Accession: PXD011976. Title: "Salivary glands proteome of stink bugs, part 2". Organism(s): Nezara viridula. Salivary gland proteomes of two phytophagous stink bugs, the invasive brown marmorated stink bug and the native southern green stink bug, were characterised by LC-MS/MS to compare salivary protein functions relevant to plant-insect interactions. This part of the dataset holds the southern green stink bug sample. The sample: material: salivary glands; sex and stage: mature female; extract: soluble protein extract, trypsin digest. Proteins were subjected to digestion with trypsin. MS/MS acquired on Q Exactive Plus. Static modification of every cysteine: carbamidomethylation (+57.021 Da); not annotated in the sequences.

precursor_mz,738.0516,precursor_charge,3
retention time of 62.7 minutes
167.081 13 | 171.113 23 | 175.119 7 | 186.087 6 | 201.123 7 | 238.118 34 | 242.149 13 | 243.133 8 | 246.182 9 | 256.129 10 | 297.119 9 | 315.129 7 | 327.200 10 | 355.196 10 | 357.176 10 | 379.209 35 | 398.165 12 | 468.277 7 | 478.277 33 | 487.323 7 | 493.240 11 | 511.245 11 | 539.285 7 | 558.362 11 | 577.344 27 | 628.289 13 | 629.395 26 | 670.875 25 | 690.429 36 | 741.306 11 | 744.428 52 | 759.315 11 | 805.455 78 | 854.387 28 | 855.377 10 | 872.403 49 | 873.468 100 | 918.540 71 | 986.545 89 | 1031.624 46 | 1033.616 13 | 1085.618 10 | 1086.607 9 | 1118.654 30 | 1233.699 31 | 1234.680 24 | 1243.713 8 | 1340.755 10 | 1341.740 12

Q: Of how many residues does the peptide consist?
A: A total of 21 residues.

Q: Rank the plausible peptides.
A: EGQTIDDIPSAVLEDAAQLVK, confident

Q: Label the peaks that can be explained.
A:
171.11: int AV
186.09: int GQ
238.12: int PSA-H2O
242.15: int QL
243.13: int LE
246.18: y2
256.13: int PSA
297.12: b3-H2O
315.13: b3
355.20: int PSAV
398.17: b4-H2O
487.32: y4
511.25: b5-H2O
558.36: y5
629.40: y6
670.88: y13++
741.31: b7-H2O
744.43: y7
759.32: b7
854.39: b8-H2O
855.38: b8-NH3
872.40: b8
873.47: y8
986.55: y9
1085.62: y10
1243.71: y12
1340.76: y13

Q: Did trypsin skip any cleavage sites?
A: No missed cleavages.

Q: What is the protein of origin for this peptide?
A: Coiled-coil domain-containing protein 25 (NEZAVI_LOCUS79, A0A9P0E017), residues 55 to 75.